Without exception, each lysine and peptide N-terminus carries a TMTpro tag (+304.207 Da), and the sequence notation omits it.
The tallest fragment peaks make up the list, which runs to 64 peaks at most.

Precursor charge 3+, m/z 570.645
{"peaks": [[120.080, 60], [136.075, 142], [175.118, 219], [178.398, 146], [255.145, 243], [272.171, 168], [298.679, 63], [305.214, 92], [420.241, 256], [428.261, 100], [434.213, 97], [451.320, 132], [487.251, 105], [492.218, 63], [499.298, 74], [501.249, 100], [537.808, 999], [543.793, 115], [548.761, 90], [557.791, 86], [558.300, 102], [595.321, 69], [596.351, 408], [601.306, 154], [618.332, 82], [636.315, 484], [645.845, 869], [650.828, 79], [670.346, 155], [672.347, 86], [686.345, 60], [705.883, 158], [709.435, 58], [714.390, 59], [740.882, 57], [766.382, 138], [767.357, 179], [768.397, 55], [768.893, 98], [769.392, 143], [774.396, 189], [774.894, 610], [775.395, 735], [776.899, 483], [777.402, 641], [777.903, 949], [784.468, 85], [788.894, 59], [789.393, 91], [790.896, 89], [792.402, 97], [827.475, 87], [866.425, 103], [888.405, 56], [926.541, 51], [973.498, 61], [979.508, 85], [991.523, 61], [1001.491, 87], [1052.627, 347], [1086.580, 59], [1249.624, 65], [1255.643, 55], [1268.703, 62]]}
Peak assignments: no assignments
Proposed peptide: unassigned
Measured neutral mass: 1708.913 Da

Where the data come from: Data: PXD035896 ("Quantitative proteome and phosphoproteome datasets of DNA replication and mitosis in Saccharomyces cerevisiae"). The sample derives from Saccharomyces cerevisiae. Recorded for this sample: strain: W303; material: cells; genotype: wild type; medium: YEPD (yeast extract, peptone, glucose); method: TMT isobaric labelling. Enzymatic digestion was performed using trypsin. The technique used to fragment the peptides was HCD.